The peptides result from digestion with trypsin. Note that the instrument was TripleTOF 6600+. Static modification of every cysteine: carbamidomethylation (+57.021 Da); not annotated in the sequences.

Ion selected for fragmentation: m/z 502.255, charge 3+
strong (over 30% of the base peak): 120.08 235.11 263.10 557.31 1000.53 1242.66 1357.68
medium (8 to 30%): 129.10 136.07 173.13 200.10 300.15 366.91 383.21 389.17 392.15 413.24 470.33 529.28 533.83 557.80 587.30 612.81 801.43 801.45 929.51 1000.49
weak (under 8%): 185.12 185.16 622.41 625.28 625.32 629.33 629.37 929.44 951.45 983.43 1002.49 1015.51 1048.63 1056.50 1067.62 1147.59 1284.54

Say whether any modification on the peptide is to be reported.
No.

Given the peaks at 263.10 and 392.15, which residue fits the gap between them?
Delta = 129.05; match: glutamate (E) (residue mass 129.04).

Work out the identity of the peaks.
y4 587.30; y6 801.43; y7 929.51; y8 1000.53; y9²⁺ 557.31; y10 1242.66; y11 1357.68; b2 263.10; b3 392.15; a2 235.11; internal-AQ 200.10; immonium F 120.08

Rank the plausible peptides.
FDELAQTLHQFR, 0.99

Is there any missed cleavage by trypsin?
It has none.

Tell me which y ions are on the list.
y4, y6, y7, y8, y9, y10 and y11.

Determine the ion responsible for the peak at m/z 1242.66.
It is y10 at m/z 1242.66: the last 10 residues (ELAQTLHQFR), charge 1+.

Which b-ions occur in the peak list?
b2 and b3.